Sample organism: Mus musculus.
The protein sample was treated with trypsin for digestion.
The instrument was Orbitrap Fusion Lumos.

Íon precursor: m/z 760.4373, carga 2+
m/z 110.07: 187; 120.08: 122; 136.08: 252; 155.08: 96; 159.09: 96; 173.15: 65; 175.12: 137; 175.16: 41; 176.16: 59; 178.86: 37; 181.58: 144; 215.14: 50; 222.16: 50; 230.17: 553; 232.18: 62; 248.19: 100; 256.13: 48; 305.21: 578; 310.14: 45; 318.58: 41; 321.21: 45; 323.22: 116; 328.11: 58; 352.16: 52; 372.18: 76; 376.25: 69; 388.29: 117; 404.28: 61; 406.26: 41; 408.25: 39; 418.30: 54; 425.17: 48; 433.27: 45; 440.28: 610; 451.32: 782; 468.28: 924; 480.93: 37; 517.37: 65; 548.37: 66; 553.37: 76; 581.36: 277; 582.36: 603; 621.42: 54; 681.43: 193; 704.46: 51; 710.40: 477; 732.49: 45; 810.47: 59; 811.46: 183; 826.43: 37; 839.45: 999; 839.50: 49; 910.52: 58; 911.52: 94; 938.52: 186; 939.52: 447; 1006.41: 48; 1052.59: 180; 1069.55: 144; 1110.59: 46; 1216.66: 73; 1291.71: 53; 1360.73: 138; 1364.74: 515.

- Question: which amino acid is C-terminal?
  The residue is lysine (K).

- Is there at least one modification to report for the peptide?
  Yes, as follows: a TMTpro tag on the N-terminus and a TMTpro tag on K7.

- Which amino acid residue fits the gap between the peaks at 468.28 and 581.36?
  The gap comes to 113.08. The residue that fits is leucine or isoleucine (L/I), residue mass 113.08.

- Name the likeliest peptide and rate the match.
  (+304.21)-YLEEVMK(+304.21) (near certain)

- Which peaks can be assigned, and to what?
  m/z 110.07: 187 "?"; 120.08: 122 "?"; 136.08: 252 "imm Y"; 155.08: 96 "?"; 159.09: 96 "?"; 173.15: 65 "?"; 175.12: 137 "?"; 175.16: 41 "?"; 176.16: 59 "?"; 178.86: 37 "?"; 181.58: 144 "?"; 215.14: 50 "?"; 222.16: 50 "?"; 230.17: 553 "?"; 232.18: 62 "?"; 248.19: 100 "?"; 256.13: 48 "?"; 305.21: 578 "intact tag"; 310.14: 45 "?"; 318.58: 41 "?"; 321.21: 45 "?"; 323.22: 116 "?"; 328.11: 58 "?"; 352.16: 52 "?"; 372.18: 76 "internal-LEE"; 376.25: 69 "?"; 388.29: 117 "?"; 404.28: 61 "?"; 406.26: 41 "?"; 408.25: 39 "?"; 418.30: 54 "?"; 425.17: 48 "?"; 433.27: 45 "?"; 440.28: 610 "a1"; 451.32: 782 "y1"; 468.28: 924 "b1"; 480.93: 37 "?"; 517.37: 65 "?"; 548.37: 66 "?"; 553.37: 76 "a2"; 581.36: 277 "b2"; 582.36: 603 "y2"; 621.42: 54 "?"; 681.43: 193 "y3"; 704.46: 51 "?"; 710.40: 477 "b3"; 732.49: 45 "?"; 810.47: 59 "y4"; 811.46: 183 "?"; 826.43: 37 "?"; 839.45: 999 "b4"; 839.50: 49 "?"; 910.52: 58 "a5"; 911.52: 94 "?"; 938.52: 186 "b5"; 939.52: 447 "y5"; 1006.41: 48 "?"; 1052.59: 180 "y6"; 1069.55: 144 "b6"; 1110.59: 46 "?"; 1216.66: 73 "?"; 1291.71: 53 "?"; 1360.73: 138 "?"; 1364.74: 515 "?".

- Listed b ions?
  b1, b2, b3, b4, b5 and b6.